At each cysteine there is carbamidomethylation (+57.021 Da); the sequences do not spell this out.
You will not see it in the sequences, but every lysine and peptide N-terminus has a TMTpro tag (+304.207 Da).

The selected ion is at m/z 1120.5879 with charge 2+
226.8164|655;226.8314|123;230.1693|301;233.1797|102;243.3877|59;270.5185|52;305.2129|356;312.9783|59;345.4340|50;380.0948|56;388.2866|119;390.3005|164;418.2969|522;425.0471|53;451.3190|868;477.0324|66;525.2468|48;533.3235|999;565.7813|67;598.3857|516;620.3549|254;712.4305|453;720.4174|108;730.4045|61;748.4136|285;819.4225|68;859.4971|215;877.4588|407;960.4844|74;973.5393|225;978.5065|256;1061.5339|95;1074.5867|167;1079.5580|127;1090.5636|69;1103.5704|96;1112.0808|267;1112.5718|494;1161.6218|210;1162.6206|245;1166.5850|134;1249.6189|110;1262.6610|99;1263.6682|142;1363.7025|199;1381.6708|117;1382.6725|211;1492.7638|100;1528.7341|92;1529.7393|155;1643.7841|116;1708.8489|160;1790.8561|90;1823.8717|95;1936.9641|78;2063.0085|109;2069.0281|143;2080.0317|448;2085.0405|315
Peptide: LDSQETTSTNFNFK
P(correct): 0.99
Modifications: only the fixed ones
Calculated mass: 2239.1618 Da
Precursor error: -0.2 ppm
Bond coverage: 13 of 13
From protein: Flagellar hook protein FlgE (flgE, Q6MHY9)
Taxon: Bdellovibrio bacteriovorus
Measured neutral mass: 2239.161 Da
Explained peaks: 305.2129 tag ion, 390.3005 a1, 418.2969 b1, 451.3190 y1, 533.3235 b2, 598.3857 y2, 620.3549 b3, 712.4305 y3, 720.4174 a4, 730.4045 b4-H2O, 748.4136 b4, 859.4971 y4, 877.4588 b5, 960.4844 b6-H2O, 973.5393 y5, 978.5065 b6, 1061.5339 b7-H2O, 1074.5867 y6, 1079.5580 b7, 1112.0808 prec-NH3^2+, 1161.6218 y7, 1162.6206 y7 M+1, 1166.5850 b8, 1249.6189 b9-H2O, 1262.6610 y8, 1263.6682 y8 M+1, 1363.7025 y9, 1381.6708 b10, 1492.7638 y10, 1528.7341 b11, 1529.7393 b11 M+1

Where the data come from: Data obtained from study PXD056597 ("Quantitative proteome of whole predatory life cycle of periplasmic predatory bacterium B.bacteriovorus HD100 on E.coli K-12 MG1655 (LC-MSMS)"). The sample analysed here came from Bdellovibrio bacteriovorus HD100. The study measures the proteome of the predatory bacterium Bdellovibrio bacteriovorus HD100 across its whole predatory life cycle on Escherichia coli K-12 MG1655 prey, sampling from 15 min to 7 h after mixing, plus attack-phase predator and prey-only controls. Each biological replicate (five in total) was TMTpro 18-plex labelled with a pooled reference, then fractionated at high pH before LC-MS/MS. Conditions of this sample: strain: HD100 and K-12 MG1655; material: cell pellet; genotype: wild type; medium: Ca/HEPES buffer. Digested with trypsin. Spectrometer: Orbitrap Fusion Lumos.